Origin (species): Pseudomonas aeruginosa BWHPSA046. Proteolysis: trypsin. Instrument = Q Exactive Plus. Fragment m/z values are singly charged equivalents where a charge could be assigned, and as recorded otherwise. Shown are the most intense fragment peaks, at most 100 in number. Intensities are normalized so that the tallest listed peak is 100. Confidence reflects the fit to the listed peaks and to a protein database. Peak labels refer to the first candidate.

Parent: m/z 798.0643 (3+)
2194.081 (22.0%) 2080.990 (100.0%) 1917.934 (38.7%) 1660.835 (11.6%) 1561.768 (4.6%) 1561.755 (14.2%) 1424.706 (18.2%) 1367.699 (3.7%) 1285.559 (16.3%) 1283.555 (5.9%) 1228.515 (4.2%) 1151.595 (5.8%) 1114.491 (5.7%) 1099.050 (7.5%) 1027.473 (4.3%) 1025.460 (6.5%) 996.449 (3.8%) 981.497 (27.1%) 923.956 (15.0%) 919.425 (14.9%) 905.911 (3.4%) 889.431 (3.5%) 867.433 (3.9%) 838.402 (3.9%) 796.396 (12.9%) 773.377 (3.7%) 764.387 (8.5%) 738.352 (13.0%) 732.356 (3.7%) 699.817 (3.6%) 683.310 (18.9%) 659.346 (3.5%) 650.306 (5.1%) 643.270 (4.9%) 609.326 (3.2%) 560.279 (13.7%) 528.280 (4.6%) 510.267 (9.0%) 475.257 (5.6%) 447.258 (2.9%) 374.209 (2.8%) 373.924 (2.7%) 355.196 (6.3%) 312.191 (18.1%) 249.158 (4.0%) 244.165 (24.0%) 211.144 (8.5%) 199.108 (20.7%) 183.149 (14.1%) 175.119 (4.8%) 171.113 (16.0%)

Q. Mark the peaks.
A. a2 (171.113), internal PI-28 (183.149), b2 (199.108), internal PI (211.144), y2 (244.165), b3 (312.191), y3-18 (355.196), internal PIY (374.209), a4 (447.258), b4 (475.257), y4 (510.267), b5-18 (528.280), y5 (609.326), b7 (732.356), y22^3 (764.387), y18^2 (923.956), y9 (981.497), y11 (1151.595), y13 (1367.699), y14 (1424.706), y15 (1561.755), y16 (1660.835), y19 (1917.934), y20 (2080.990), y21 (2194.081)

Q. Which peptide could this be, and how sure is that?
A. TPIYAADVHGSEGISGVEVHEPK
Conf.: 99%
Could also be: nothing close